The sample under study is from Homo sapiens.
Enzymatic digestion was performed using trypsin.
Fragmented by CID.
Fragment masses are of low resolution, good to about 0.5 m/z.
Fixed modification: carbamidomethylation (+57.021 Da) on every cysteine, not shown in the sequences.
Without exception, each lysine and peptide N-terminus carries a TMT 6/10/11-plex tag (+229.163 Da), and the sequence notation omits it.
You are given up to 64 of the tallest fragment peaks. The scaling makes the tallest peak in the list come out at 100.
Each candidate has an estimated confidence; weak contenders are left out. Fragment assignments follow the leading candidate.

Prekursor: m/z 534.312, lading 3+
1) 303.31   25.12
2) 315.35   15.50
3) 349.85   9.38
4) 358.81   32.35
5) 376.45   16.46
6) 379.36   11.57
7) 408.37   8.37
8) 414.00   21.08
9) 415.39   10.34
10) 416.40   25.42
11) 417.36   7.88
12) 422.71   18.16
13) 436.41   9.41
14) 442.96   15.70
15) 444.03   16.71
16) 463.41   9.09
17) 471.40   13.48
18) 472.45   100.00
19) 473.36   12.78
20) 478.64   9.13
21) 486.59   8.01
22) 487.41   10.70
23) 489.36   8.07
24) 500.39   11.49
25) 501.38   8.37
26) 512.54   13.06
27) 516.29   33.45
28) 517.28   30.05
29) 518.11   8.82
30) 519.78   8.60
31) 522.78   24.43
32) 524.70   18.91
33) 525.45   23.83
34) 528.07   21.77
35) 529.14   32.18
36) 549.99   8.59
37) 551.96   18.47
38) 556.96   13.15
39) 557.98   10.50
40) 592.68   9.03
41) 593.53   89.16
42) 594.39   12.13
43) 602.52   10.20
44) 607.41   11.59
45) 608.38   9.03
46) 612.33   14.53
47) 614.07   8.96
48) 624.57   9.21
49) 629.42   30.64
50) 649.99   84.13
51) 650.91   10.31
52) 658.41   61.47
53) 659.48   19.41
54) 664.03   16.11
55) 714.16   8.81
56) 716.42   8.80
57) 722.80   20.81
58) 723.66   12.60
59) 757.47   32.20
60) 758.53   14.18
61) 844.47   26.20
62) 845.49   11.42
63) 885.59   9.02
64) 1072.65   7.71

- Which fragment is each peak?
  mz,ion
303.31,y2+ +QR
416.40,y3+ +L
658.41,y5+ +EI
757.47,y6+ +V
379.36,y6++
885.59,y7+ +Q
607.41,y10++ +QLS
516.29,b3+ +GTQ
629.42,b4+ +L
716.42,b5+ +S
358.81,b5++
844.47,b6+ +Q
422.71,b6++
472.45,b7++ +V
1072.65,b8+ +E
593.53,b9++ +I
649.99,b10++ +L
714.16,b11++ +Q
612.33,b4-NH3+
463.41,b7-H2O++
417.36,y3+ M+1
659.48,y5+ M+1
758.53,y6+ M+1
845.49,b6+ M+1

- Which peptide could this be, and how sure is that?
  GTQLSQVEILQR, confident, 99%

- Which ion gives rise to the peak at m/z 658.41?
  For m/z 658.41, the assignment is y5+: the last 5 residues (EILQR), charge 1+.

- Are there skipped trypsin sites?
  Count: 0.

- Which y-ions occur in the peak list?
  y2, y3, y5, y6, y7 and y10.

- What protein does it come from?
  DNA-binding protein inhibitor ID-3 (ID3, Q02535), residues 61 to 72.